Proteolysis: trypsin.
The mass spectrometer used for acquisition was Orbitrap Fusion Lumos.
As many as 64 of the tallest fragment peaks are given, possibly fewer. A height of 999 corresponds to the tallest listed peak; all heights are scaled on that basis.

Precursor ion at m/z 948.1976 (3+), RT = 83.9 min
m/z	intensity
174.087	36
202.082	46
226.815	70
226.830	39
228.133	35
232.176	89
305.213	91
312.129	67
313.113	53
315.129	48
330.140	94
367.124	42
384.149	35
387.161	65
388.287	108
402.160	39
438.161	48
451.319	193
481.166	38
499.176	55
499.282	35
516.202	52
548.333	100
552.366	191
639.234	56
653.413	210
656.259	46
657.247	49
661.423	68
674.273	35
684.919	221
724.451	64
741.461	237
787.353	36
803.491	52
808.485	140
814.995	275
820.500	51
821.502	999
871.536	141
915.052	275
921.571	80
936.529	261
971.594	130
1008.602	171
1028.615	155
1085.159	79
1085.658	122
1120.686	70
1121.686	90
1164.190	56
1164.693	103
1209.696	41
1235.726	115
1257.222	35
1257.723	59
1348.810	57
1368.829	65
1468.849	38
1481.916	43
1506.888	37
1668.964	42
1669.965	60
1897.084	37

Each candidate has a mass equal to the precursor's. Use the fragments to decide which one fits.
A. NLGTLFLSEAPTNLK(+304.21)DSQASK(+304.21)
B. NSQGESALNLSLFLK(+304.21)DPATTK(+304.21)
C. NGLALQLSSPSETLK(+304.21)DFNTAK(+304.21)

B

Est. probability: 0.99
Fragment assignments: 821.50 [y5] | 815.00 [y9^2+] | 915.05 [y11^2+] | 936.53 [y6] | 741.46 [y8^2+] | 684.92 [y7^2+] | 653.41 [y3] | 451.32 [y1] | 552.37 [y2] | 1028.62 [y13^2+] | 871.54 [y10^2+] | 808.49 [internal FLK(+304.21)D] | 971.59 [y12^2+] | 1085.66 [y14^2+ 13C] | 1164.69 [y16^2+ 13C] | 548.33 [internal K(+304.21)D] | 330.14 [b3] | 305.21 [tag ion] | 1085.16 [y14^2+] | 1120.69 [y15^2+] | 661.42 [internal LK(+304.21)D] | 312.13 [b3-H2O] | 1368.83 [y7] | 387.16 [b4] | 724.45 [y4] | 1257.72 [y18^2+ 13C] | 1164.19 [y16^2+] | 499.18 [b5-NH3] | 313.11 [b3-NH3] | 516.20 [b5] | 803.49 [y5-H2O] | 657.25 [b7-NH3] | 315.13 [internal QGE] | 656.26 [b7-H2O] | 202.08 [b2] | 1481.92 [y8] | 402.16 [internal SQGE] | 787.35 [b8] | 174.09 [a2] | 1257.22 [y18^2+] | 674.27 [b7] | 228.13 [internal LN]